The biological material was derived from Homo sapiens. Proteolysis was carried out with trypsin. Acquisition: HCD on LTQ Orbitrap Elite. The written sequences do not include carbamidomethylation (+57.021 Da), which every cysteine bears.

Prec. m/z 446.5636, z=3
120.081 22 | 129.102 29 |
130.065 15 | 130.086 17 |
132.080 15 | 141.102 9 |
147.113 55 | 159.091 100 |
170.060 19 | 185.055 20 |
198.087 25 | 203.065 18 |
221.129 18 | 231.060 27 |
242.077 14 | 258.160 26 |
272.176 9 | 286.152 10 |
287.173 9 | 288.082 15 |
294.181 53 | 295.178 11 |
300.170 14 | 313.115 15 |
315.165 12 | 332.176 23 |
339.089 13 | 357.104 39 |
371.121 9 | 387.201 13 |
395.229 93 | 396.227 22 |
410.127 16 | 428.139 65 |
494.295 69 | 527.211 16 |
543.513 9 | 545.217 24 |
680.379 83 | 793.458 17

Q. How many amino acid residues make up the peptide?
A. Length: 12 residues.

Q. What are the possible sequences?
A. DDGSAVIWVTFK - 99%

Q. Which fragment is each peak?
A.
| m/z | ion |
|---|---|
| 147.11 | y1 +K |
| 294.18 | y2 +F |
| 395.23 | y3 +T |
| 494.30 | y4 +V |
| 680.38 | y5 +W |
| 793.46 | y6 +I |
| 231.06 | b2 +DD |
| 288.08 | b3 +G |
| 545.22 | b6 +SAV |
| 129.10 | y1-H2O |
| 130.09 | y1-NH3 |
| 332.18 | y5-NH3++ |
| 357.10 | b4-H2O |
| 428.14 | b5-H2O |
| 527.21 | b6-H2O |
| 203.07 | a2 |
| 258.16 | internal-WV-CO |
| 272.18 | internal-IW-CO |
| 286.15 | internal-WV |
| 300.17 | internal-IW |
| 315.17 | internal-GSAV |
| 387.20 | internal-WVT |
| 120.08 | immonium F |
| 159.09 | immonium W |

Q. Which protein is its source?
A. Coactosin-like protein (COTL1, Q14019), residues 19 to 30.